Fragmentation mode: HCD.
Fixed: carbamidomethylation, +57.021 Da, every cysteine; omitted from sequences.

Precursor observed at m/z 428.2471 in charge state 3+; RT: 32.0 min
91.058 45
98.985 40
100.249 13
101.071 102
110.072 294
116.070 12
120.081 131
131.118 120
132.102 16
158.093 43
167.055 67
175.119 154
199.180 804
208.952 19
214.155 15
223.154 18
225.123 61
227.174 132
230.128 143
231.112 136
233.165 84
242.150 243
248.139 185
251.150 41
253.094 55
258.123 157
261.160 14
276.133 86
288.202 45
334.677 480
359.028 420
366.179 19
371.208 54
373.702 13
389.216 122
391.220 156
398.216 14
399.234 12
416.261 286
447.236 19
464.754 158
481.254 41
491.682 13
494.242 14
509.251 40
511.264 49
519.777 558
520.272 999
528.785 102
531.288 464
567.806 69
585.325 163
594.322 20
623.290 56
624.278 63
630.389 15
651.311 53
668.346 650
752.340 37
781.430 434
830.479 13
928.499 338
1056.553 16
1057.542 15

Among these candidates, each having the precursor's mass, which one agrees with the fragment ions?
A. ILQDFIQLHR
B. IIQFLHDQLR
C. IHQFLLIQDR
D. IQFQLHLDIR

The answer is B. The matched b and y ions number 7 for A, 14 for B, 4 for C and 5 for D.

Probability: 99%
Matched peaks: 101.071 -> immonium Q, 110.072 -> immonium H, 120.081 -> immonium F, 158.093 -> y1-NH3, 175.119 -> y1, 199.180 -> a2, 214.155 -> internal IQ-CO, 223.154 -> internal LH-CO, 227.174 -> b2, 233.165 -> internal FL-CO, 242.150 -> internal IQ, 248.139 -> internal QF-CO, 251.150 -> internal LH, 253.094 -> internal HD, 261.160 -> internal FL, 276.133 -> internal QF, 288.202 -> y2, 334.677 -> y5++, 366.179 -> internal LHD, 389.216 -> internal IQF, 391.220 -> y6++, 398.216 -> internal FLH, 399.234 -> y3-NH3, 416.261 -> y3, 464.754 -> y7++, 519.777 -> y8-H2O++, 520.272 -> y8-NH3++, 528.785 -> y8++, 531.288 -> y4, 585.325 -> y9++, 668.346 -> y5, 781.430 -> y6, 928.499 -> y7, 1056.553 -> y8